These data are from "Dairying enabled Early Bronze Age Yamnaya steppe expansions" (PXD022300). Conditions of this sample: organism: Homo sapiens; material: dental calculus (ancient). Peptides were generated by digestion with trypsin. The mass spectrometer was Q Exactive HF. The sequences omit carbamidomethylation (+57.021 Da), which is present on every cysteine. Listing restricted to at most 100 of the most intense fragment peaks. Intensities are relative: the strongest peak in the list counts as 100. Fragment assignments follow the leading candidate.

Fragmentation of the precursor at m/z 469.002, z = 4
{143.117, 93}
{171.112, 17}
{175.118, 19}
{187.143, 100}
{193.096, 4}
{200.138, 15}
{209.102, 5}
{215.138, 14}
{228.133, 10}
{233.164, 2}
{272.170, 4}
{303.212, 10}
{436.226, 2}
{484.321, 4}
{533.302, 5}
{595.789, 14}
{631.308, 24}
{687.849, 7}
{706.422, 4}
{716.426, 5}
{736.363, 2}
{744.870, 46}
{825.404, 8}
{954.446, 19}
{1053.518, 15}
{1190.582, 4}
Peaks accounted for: 175.118 y1 +R, 303.212 y2 +K, 533.302 y4 +TE, 825.404 y6 +YE, 954.446 y7 +E, 1053.518 y8 +V, 1190.582 y9 +H, 595.789 y9++, 631.308 y10++ +A, 687.849 y11++ +I, 744.870 y12++ +N, 171.112 b2 +GI, 736.363 y12-NH3++, 143.117 a2, 187.143 internal IT-CO, 200.138 internal IN-CO, 209.102 internal AH, 215.138 internal IT, 228.133 internal IN, 436.226 internal NIAH
Peptide call: GITINIAHVEYETEKR [99%]
Elemental formula: C82H133N23O27
Monoisotopic mass: 1871.9741 Da
Intensity explained: 95%
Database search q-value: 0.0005
Residues the ladder does not order: G1-I2, T3-I4, Y11-E12, T13-E14